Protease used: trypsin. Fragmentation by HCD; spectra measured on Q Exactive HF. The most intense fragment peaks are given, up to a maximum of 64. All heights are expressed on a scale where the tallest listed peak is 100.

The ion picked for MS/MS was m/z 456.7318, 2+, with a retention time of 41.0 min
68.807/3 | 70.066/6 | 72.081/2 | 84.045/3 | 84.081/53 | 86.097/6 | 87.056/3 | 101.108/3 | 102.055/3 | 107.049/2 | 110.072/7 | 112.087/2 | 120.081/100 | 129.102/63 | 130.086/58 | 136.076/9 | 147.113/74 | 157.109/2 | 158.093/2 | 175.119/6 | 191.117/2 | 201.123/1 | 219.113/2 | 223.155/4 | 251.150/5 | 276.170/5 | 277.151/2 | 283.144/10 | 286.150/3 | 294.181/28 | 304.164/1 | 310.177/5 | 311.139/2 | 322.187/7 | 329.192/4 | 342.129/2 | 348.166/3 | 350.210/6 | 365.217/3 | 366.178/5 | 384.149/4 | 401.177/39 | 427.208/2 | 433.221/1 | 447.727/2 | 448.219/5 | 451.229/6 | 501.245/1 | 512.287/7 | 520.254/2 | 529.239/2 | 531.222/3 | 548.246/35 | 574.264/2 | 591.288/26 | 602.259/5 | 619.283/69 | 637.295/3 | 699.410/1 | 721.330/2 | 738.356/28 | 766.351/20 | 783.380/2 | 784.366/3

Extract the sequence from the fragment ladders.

The 2+ precursor at m/z 456.7318 corresponds to a neutral mass of 911.449 Da.

For the y series, read from the C-terminus and start from water plus a proton (19.018):
y1 147.113: +128.095 = K
y2 294.181: +147.068 = F
y3 365.217: +71.036 = A
y4 512.287: +147.070 = F
Gap between the last y ion and the whole peptide (MH+): 400.17 = an unresolved gap

The b series goes from the N-terminus, and its starting value is a proton (1.007):
b2 286.150: +285.143 = a gap that could be E + R, or V + W
b3 401.177: +115.027 = D
b4 548.246: +147.069 = F
b5 619.283: +71.037 = A
b6 766.351: +147.068 = F
MH+ minus water minus the last b ion: 128.09 = K

These steps get as far as [285.143 Da]DFAFK, leaving the gaps open.

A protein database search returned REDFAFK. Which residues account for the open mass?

RE accounts for the 285.143 gap (calc. 285.144).
Total: 911.450 Da calculated, 911.449 Da from the precursor.

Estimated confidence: 99%
Peaks accounted for: E-H2O immonium 84.05; K-NH3 immonium 84.08; K immonium 101.11; E immonium 102.06; R-NH3 immonium 112.09; F immonium 120.08; y1-H2O 129.10; y1-NH3 130.09; y1 147.11; int(FA-CO) 191.12; int(FA) 219.11; y2-H2O 276.17; y2-NH3 277.15; b2 286.15; y2 294.18; y3 365.22; b3-NH3 384.15; b3 401.18; p-H2O++ 447.73; p-NH3++ 448.22; y4 512.29; a4 520.25; b4-NH3 531.22; b4 548.25; a5 591.29; b5-NH3 602.26; b5 619.28; a6 738.36; b6 766.35
Likely co-fragmented peptide: HIDYSNGEEFR [z=3] - y1 175.12; b2 251.15; y2 322.19; b3 366.18; y3 451.23; b4 529.24; y5 637.30